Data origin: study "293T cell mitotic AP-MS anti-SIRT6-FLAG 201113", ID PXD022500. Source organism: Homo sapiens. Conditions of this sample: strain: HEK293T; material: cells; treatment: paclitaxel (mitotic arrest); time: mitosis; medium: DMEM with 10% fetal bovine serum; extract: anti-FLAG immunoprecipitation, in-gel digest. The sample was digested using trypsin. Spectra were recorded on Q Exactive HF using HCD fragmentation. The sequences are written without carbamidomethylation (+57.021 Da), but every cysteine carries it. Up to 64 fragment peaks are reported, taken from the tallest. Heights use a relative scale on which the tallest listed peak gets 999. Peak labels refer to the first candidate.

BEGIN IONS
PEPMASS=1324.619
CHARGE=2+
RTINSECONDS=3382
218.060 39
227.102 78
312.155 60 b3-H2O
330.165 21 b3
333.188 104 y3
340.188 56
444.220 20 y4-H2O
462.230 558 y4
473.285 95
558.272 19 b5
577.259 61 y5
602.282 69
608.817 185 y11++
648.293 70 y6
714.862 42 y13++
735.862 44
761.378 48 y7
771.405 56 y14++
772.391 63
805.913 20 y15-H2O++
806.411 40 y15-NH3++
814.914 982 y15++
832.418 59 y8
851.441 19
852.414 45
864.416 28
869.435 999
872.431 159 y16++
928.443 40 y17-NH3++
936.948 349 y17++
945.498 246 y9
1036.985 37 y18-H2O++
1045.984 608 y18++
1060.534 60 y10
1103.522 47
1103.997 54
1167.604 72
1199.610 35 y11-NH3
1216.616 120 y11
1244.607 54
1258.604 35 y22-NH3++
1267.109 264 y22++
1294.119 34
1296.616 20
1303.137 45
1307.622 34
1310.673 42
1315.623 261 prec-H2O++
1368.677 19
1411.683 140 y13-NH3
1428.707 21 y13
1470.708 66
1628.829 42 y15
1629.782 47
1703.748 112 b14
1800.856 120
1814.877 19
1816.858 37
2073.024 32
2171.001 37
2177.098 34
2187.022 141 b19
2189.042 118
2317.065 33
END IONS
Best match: DTILDW(+31.99)EDSLPDRDLALADEASR, probability 90%
Intensity explained: 67%; Cleavages seen: 17 of 22; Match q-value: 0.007; Protein: NAD-dependent protein deacylase sirtuin-6 (SIRT6, Q8N6T7); Residues: 183-205; Neutral mass: 2647.223 Da; Order not shown by the fragments: T2-I3, L4-D5, P11-D12, A21-R23